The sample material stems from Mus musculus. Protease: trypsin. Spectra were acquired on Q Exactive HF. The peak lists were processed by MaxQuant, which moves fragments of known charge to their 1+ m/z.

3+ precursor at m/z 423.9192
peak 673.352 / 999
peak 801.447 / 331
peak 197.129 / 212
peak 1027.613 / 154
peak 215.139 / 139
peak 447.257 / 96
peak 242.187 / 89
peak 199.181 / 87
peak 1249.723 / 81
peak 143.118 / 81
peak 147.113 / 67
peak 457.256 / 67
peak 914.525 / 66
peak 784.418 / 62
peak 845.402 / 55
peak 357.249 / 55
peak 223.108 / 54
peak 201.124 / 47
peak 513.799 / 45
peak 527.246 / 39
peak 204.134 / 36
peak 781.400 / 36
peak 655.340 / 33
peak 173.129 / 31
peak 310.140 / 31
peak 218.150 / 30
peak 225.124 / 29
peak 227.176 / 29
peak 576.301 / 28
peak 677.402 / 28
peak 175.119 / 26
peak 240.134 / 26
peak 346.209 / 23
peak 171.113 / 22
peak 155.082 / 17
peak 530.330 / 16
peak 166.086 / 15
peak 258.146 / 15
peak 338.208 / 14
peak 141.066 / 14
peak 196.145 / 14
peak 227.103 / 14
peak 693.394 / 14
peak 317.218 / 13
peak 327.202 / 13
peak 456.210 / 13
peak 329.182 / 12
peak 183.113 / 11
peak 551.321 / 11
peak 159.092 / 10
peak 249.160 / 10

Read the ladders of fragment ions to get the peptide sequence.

A neutral mass of 1268.736 Da follows from the precursor at m/z 423.9192 with charge 3+.

y-ion ladder, read starting at the C-terminus, from H2O plus a proton (19.018):
y1 147.113: +128.095 = K
y2 218.150: +71.037 = A
y3 346.209: +128.059 = Q
y4 447.257: +101.048 = T
y5 576.301: +129.044 = E
y6 673.352: +97.051 = P
y7 801.447: +128.095 = K
y8 914.525: +113.078 = L/I
y9 1027.613: +113.088 = L/I
Step from the last y ion to MH+: 242.13 = perhaps E + L/I, or K + N (order unknown)

Reading, N- to C-terminus: [242.13 Da]LLKPETQAK (unresolved stretches are given as masses). L is written for L/I.

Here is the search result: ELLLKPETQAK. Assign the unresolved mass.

EL weighs 242.127, for the gap of 242.13.
The peptide's calculated mass is 1268.734 Da.

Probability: 0.99
Assignments:
* 147.113 = y1
* 218.150 = y2
* 346.209 = y3
* 447.257 = y4
* 576.301 = y5
* 673.352 = y6
* 801.447 = y7
* 914.525 = y8
* 1027.613 = y9
* 201.124 = y2-NH3
* 329.182 = y3-NH3
* 655.340 = y6-H2O
* 784.418 = y7-NH3
* 225.124 = b2-H2O
* 338.208 = b3-H2O
* 215.139 = a2
* 199.181 = internal-LL-CO
* 227.103 = internal-PE
* 227.176 = internal-LL
* 242.187 = internal-LK
* 456.210 = internal-PETQ
* 527.246 = internal-PETQA